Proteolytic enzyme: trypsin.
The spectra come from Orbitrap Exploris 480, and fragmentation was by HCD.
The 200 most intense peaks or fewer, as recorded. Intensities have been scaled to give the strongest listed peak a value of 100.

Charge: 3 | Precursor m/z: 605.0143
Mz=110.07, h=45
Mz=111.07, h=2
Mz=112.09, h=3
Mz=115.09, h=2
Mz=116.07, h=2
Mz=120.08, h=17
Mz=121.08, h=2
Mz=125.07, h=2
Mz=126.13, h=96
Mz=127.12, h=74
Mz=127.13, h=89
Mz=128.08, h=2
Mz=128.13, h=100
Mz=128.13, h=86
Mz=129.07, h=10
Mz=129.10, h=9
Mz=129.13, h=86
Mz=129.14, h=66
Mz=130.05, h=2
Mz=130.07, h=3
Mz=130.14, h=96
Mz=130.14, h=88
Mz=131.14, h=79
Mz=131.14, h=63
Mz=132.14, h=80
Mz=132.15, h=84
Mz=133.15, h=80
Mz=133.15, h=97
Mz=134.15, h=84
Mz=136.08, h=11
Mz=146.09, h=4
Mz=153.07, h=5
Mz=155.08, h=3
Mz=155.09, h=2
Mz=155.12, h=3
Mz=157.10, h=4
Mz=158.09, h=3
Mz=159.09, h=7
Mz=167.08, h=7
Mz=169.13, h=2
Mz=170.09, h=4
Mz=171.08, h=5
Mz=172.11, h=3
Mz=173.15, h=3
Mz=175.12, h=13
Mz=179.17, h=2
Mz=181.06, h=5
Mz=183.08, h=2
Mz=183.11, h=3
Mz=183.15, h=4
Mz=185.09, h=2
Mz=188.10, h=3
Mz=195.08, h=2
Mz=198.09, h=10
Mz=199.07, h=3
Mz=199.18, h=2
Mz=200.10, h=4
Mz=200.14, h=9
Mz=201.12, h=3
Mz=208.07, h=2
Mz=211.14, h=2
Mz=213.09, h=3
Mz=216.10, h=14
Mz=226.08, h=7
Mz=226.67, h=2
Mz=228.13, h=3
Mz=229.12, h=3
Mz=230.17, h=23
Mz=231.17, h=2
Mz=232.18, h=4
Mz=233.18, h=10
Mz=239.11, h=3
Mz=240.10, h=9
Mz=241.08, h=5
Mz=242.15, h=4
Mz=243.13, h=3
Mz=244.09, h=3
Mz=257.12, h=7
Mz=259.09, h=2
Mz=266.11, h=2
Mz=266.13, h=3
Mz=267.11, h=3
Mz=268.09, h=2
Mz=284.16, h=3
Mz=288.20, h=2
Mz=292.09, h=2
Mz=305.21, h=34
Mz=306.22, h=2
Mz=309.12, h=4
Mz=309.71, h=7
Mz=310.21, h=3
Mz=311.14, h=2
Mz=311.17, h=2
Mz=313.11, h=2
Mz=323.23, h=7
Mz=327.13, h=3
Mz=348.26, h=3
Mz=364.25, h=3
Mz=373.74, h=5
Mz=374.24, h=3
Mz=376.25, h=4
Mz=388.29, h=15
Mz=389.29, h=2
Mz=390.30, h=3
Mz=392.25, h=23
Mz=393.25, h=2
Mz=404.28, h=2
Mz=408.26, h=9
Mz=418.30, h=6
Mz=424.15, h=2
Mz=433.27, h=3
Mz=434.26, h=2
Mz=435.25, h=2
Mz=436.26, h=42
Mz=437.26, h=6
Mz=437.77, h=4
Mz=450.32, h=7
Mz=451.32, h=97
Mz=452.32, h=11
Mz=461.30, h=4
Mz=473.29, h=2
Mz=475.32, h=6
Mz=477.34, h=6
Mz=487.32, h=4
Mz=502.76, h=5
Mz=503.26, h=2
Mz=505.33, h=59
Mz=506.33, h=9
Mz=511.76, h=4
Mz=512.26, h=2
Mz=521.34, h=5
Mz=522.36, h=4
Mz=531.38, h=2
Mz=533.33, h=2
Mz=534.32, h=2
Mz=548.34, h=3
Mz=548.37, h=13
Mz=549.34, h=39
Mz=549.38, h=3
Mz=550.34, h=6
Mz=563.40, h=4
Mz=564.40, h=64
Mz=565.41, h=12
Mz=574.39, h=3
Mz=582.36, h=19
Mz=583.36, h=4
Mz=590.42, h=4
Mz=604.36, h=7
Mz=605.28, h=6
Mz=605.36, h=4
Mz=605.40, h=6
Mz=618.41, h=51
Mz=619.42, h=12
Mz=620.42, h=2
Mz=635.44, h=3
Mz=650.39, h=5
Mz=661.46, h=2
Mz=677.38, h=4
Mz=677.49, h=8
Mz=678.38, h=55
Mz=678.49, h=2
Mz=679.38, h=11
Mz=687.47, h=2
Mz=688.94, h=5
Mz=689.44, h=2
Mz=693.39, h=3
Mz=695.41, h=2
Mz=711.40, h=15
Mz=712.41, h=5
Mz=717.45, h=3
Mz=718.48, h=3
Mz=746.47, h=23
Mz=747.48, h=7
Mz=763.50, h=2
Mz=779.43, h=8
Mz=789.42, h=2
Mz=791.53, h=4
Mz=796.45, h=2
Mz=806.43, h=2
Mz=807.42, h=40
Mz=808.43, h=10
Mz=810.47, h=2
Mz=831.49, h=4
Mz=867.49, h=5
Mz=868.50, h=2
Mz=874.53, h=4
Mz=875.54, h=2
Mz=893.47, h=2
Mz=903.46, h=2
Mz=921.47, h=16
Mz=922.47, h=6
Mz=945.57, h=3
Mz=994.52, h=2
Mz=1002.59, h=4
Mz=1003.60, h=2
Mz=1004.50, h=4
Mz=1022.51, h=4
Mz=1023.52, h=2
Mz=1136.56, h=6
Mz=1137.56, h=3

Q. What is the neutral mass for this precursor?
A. The m/z less the proton mass (1.00728), all multiplied by 3, is 1812.021 Da.

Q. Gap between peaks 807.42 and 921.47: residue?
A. Peak-to-peak difference 114.05; matches asparagine (N), residue mass 114.04.

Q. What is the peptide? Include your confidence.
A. (+304.21)-MLEENTNILK(+304.21) (0.99)

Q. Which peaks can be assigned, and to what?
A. reporter 126.13, reporter 127.12, reporter 127.13, reporter 128.13, reporter 128.13, reporter 129.13, reporter 129.14, reporter 130.14, reporter 130.14, reporter 131.14, reporter 131.14, reporter 132.14, reporter 132.15, reporter 133.15, reporter 133.15, reporter 134.15, whole tag 305.21, whole tag M+1 306.22, a1+ 408.26, b1+ 436.26, b1+ M+1 437.26, y1+ 451.32, y1+ M+1 452.32, a2+ 521.34, b2+ 549.34, b2+ M+1 550.34, y2+ 564.40, y2+ M+1 565.41, a3+ 650.39, y3+ 677.49, b3+ 678.38, y3+ M+1 678.49, b3+ M+1 679.38, a4+ 779.43, b4-H2O+ 789.42, y4+ 791.53, b4+ 807.42, b4+ M+1 808.43, a5+ 893.47, b5-H2O+ 903.46, b5+ 921.47, b5+ M+1 922.47, a6+ 994.52, b6-H2O+ 1004.50, b6+ 1022.51, b6+ M+1 1023.52, b7+ 1136.56, b7+ M+1 1137.56

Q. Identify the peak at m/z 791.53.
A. The ion y4+ gives the peak at m/z 791.53; it corresponds to the last 4 residues (NILK), charge 1+.

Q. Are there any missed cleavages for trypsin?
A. Missed cleavages: none.

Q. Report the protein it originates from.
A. Tropomodulin-3 (TMOD3, Q9NYL9), residues 308 to 317.

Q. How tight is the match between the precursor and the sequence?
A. The deviation from the calculated m/z of 605.0177 is -5.6 ppm.